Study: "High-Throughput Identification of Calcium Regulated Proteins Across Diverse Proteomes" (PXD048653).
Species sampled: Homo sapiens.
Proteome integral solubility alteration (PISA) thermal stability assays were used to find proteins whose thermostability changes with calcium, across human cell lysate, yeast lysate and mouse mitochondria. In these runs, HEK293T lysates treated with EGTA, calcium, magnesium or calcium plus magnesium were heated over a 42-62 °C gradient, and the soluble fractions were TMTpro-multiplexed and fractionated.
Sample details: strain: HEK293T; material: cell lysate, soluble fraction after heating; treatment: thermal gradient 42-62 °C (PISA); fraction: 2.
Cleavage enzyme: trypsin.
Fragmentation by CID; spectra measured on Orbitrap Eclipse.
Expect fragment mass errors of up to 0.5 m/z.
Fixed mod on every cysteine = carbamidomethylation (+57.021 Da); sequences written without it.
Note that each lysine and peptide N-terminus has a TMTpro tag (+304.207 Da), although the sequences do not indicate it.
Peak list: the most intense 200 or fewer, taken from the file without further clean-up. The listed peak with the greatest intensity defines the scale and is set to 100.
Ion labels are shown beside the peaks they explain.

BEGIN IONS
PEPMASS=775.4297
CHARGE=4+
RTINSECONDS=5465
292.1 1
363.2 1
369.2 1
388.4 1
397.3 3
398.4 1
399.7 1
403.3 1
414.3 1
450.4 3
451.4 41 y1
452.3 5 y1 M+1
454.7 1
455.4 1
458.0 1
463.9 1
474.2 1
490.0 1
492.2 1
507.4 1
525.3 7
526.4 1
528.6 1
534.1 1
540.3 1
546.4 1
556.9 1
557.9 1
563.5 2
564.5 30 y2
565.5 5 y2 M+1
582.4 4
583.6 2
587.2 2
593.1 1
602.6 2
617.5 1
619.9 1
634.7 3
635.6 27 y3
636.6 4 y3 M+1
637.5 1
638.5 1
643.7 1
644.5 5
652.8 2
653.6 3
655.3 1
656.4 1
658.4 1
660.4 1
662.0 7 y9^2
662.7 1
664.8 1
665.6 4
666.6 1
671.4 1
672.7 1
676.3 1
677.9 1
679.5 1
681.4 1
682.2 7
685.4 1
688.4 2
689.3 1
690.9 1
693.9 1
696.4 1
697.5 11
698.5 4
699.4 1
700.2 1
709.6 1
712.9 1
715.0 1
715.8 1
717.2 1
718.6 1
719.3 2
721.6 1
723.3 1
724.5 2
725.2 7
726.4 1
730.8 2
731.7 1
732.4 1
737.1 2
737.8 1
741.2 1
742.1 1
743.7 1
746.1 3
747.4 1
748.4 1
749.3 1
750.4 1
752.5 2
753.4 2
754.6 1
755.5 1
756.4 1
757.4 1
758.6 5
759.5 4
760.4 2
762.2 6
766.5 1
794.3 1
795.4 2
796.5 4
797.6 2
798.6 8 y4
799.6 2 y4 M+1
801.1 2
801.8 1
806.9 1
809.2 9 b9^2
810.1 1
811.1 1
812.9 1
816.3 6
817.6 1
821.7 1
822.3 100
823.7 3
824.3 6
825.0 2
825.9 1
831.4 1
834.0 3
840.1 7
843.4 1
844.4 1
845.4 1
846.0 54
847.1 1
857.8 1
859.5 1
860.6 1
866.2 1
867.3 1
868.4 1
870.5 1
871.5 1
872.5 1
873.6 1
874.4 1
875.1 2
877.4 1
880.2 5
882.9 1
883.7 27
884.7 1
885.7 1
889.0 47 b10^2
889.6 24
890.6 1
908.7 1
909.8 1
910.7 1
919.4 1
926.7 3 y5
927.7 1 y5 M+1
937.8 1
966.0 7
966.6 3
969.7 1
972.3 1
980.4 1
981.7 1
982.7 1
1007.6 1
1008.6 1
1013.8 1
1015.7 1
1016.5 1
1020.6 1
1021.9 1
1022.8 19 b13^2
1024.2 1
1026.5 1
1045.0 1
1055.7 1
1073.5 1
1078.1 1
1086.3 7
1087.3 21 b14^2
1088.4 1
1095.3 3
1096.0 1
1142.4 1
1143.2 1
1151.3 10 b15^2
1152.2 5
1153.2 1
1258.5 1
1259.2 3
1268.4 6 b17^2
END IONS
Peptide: KQITSYGETCPGLEQYAIK
Probability correct: 0.99
Modifications: only the fixed ones; Elemental formula: C120[13C]21H227N27[15N]6O41S; Explained intensity: 34%; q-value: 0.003; Source protein: T-complex protein 1 subunit theta (CCT8, P50990); Position in protein: 421-439; Cleavage: one end was not made by the enzyme